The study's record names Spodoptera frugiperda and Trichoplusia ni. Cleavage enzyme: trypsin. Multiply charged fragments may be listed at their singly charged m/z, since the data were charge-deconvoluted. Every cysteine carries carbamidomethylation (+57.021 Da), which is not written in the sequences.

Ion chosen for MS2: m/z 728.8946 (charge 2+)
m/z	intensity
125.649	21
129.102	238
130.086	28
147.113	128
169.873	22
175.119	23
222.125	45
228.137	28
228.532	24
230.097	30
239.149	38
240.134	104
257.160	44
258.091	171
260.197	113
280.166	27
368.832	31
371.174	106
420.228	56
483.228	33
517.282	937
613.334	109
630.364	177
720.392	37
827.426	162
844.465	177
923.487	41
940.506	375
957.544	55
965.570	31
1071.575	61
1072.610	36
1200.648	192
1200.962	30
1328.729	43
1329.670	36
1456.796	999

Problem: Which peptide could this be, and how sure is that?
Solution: KQENLDVLPCLK [99%]

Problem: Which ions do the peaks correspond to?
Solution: y1-H2O at 129.102, y1-NH3 at 130.086, y1 at 147.113, internal PC-CO at 230.097, b2-H2O at 239.149, b2-NH3 at 240.134, b2 at 257.160, internal PC at 258.091, y2 at 260.197, internal LPC at 371.174, y3 at 420.228, y4 at 517.282, b5 at 613.334, y5 at 630.364, b7 at 827.426, y7 at 844.465, b8-NH3 at 923.487, b8 at 940.506, y8 at 957.544, y9 at 1071.575

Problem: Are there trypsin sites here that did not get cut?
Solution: Yes, 1; the enzyme did not cut after K1.

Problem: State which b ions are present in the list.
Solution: b2, b5, b7 and b8.

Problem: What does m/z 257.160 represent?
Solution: The ion b2 accounts for m/z 257.160: the first 2 residues (KQ), charge 1+.

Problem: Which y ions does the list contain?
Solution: y1, y2, y3, y4, y5, y7, y8 and y9.